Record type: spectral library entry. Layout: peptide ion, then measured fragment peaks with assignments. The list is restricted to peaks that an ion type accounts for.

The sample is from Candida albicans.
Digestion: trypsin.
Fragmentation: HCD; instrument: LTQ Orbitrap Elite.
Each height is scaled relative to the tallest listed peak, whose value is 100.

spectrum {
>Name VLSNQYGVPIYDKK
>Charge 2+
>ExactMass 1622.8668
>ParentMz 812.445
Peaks
(101.072 : 23) [imm(Q)]
(129.103 : 59) [y1-H2O]
(136.076 : 42) [imm(Y)]
(147.114 : 26) [y1]
(185.166 : 61) [a2]
(213.161 : 37) [b2]
(275.209 : 35) [y2]
(390.238 : 14) [y3]
(553.301 : 26) [y4]
(763.439 : 100) [y6]
(919.531 : 42) [y8]
(1082.594 : 36) [y9]
(1411.733 : 15) [y12]
}
Certainty: 99%

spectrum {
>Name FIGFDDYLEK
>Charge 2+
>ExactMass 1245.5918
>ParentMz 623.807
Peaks
(102.056 : 2) [imm(E)]
(120.082 : 100) [imm(F)]
(129.103 : 7) [y1-H2O]
(130.087 : 3) [y1-NH3]
(136.076 : 9) [imm(Y)]
(143.119 : 2) [int(IG-CO)]
(147.114 : 7) [y1]
(171.114 : 3) [int(IG)]
(177.103 : 4) [int(GF-CO)]
(205.098 : 3) [int(GF)]
(215.140 : 2) [int(LE-CO)]
(233.166 : 61) [a2]
(243.135 : 2) [int(LE)]
(251.104 : 2) [int(DY-CO)]
(258.146 : 5) [y2-H2O]
(261.161 : 8) [b2]
(276.157 : 6) [y2]
(279.099 : 3) [int(DY)]
(318.183 : 3) [b3]
(320.127 : 2) [int(GFD)]
(378.132 : 2) [int(FDD)]
(389.242 : 8) [y3]
(392.182 : 1) [int(DYL)]
(394.127 : 4) [int(DDY)]
(433.211 : 1) [int(IGFD)]
(435.153 : 6) [int(GFDD)]
(507.210 : 1) [int(DDYL)]
(552.304 : 6) [y4]
(667.335 : 4) [y5]
(782.361 : 5) [y6]
(929.430 : 3) [y7]
(986.453 : 25) [y8]
(1099.534 : 2) [y9]
}
Certainty: 99%

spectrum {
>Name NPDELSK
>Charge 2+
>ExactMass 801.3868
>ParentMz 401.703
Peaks
(101.108 : 3) [imm(K)]
(102.056 : 6) [imm(E)]
(129.103 : 100) [y1-H2O]
(130.087 : 20) [y1-NH3]
(147.114 : 27) [y1]
(184.109 : 3) [a2]
(195.078 : 6) [b2-NH3]
(216.136 : 7) [y2-H2O]
(234.146 : 38) [y2]
(342.132 : 6) [int(PDE)]
(344.681 : 20) [y6^2]
(347.231 : 8) [y3]
(458.261 : 7) [y4-H2O]
(476.274 : 5) [y4]
(591.303 : 14) [y5]
(688.357 : 5) [y6]
}
Certainty: 99%